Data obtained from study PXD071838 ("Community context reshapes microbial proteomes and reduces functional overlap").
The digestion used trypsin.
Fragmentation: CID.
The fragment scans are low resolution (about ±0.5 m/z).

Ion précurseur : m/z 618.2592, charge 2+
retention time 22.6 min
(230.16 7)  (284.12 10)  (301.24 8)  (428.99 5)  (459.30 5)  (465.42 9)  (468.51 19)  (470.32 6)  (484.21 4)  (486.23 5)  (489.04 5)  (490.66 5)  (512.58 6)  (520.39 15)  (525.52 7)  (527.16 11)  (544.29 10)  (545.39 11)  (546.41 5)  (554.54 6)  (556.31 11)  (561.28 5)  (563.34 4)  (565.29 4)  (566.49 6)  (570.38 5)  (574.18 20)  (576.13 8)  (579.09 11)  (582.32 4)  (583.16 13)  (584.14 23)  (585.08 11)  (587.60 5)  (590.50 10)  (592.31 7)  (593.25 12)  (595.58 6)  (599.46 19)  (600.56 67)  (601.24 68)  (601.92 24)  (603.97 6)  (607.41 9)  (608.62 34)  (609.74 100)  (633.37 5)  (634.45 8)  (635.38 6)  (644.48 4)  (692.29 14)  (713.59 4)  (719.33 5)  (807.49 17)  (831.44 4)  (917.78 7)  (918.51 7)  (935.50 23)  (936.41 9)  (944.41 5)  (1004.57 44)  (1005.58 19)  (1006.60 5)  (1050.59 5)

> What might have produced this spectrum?
1. WNQDGDNMQK (0.99)

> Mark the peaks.
520.39 y4; 692.29 y6; 807.49 y7; 935.50 y8; 468.51 y8 2+; 301.24 b2; 544.29 b4; 601.24 b5; 918.51 y8-NH3; 284.12 b2-NH3; 527.16 b4-NH3; 583.16 b5-H2O; 584.14 b5-NH3; 944.41 b8-NH3; 609.74 precursor-H2O 2+; 585.08 b5-NH3 13C; 936.41 y8 13C

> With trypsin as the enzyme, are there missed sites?
None were missed.

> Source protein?
Putative multiple sugar transport system substrate-binding protein (SAMN02745229_00831, A0A1M5V1I0, Butyrivibrio fibrisolvens), residues 67 to 76.

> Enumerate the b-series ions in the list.
b2, b4 and b5.

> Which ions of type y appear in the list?
y4, y6, y7 and y8.